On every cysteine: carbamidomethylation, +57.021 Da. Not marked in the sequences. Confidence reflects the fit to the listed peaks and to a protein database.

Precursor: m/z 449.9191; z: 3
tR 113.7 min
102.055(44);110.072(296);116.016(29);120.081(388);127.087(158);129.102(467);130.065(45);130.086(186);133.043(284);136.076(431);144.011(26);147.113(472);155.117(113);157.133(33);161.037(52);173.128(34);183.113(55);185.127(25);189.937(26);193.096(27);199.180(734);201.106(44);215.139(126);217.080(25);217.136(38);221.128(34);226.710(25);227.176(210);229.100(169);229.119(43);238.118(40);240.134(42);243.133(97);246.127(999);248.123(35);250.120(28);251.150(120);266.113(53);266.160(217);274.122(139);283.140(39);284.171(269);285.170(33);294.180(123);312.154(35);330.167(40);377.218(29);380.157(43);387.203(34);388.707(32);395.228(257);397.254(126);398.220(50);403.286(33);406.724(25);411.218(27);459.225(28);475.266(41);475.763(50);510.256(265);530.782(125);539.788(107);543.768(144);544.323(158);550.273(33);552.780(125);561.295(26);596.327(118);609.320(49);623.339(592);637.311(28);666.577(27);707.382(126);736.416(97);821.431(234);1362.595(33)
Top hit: (carb)-LIEKNYFLHK [very high, 99%]
Elemental formula: C64H98N16O16
Calculated monoisotopic mass: 1346.7347 Da
Bond coverage: 9 of 9
Source protein: ATP-dependent RNA helicase DDX18 (DDX18, Q9NVP1)
Organism: Homo sapiens
Stretches of unproven order: none
Fragment assignments:
- 102.055: Imm-E
- 110.072: Imm-H
- 120.081: Imm-F
- 129.102: a1+
- 130.086: y1-NH3+
- 136.076: Imm-Y
- 147.113: y1+
- 215.139: internal IE-CO
- 243.133: internal IE
- 251.150: internal LH
- 266.160: y2-H2O+
- 284.171: y2+
- 397.254: y3+
- 398.220: internal FLH
- 411.218: y6++
- 475.266: y7++
- 530.782: y8-H2O++
- 539.788: y8++
- 544.323: y4+
- 596.327: y9++
- 707.382: y5+
- 821.431: y6+

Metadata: Species sampled: Homo sapiens. Experimental condition: strain: LoVo. Protease: trypsin. These are HCD spectra.